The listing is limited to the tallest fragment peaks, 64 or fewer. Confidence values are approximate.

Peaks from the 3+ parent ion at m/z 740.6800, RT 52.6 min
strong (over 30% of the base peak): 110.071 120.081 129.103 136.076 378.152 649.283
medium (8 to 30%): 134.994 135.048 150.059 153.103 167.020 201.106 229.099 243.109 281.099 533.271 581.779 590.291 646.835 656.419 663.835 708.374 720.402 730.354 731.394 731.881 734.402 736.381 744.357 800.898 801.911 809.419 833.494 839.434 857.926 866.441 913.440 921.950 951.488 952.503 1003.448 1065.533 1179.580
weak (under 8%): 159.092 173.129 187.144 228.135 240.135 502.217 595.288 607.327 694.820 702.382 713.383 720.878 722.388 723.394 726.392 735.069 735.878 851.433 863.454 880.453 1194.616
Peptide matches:
1) KDEEFPEQKAGEVINQPMM: 99%
Modified residues: none | Molecular formula: C95H150N24O33S2 | Calculated mass: 2219.0239 Da | Error: -2.6 ppm | Matched intensity: 25% | From protein: Vinculin (VCL, P18206) | Precursor neutral mass: 2219.018 Da
Peak labels:
  120.08 imm F
  378.15 y3
  649.28 b5
  744.36 b13++
  921.95 b16++
  800.90 b14++
  913.44 b16-NH3++
  281.10 y2
  857.93 b15++
  150.06 y1
  1003.45 b8
  694.82 b12++
  502.22 b4

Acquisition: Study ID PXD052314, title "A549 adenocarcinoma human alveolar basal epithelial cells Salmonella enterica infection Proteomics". The study's record names Escherichia coli and Homo sapiens. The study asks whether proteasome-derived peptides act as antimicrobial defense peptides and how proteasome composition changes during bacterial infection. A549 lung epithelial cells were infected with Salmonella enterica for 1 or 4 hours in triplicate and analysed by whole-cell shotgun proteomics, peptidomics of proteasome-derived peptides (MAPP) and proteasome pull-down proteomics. Sample details: strain: A549; material: cells. Proteolytic digestion was not part of the sample preparation. The fragmentation method was HCD, and the measurements were made on Orbitrap Exploris 480.